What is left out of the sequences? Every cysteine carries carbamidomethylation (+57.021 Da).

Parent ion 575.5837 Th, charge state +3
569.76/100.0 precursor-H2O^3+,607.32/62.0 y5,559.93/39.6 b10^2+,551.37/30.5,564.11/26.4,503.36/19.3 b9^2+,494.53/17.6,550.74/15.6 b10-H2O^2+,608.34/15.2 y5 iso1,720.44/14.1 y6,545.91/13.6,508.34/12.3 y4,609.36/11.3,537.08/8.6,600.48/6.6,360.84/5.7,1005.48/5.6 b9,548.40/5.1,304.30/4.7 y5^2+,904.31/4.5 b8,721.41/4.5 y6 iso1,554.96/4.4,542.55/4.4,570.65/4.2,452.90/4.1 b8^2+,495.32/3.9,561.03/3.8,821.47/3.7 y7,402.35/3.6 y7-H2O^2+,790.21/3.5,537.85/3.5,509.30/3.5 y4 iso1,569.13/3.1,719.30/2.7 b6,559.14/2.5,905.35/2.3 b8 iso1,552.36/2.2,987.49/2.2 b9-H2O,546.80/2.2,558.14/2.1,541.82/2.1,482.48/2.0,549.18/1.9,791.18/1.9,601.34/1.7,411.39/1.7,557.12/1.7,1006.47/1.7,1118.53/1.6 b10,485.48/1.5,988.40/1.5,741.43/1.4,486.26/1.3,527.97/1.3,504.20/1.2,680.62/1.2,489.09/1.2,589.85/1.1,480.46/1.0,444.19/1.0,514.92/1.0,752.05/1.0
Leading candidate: FN[Deamidated]M[Oxidation]HGDANTIVCNSK
Confidence: 0.85
Also possible: FNM[Oxidation]HGDAN[Deamidated]TIVCNSK, probability 0.10
The peaks do not settle the modification site.
Modifications: deamidation on N2 and oxidation on M3 | Matched intensity: 62% | Precursor neutral mass: 1723.729 Da

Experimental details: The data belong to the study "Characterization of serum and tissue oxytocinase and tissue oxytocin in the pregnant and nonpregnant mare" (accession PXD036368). The biological material was derived from Equus caballus. For digestion, trypsin was used. Analysis was carried out on Orbitrap Fusion. The fragment scans are low resolution (about ±0.5 m/z).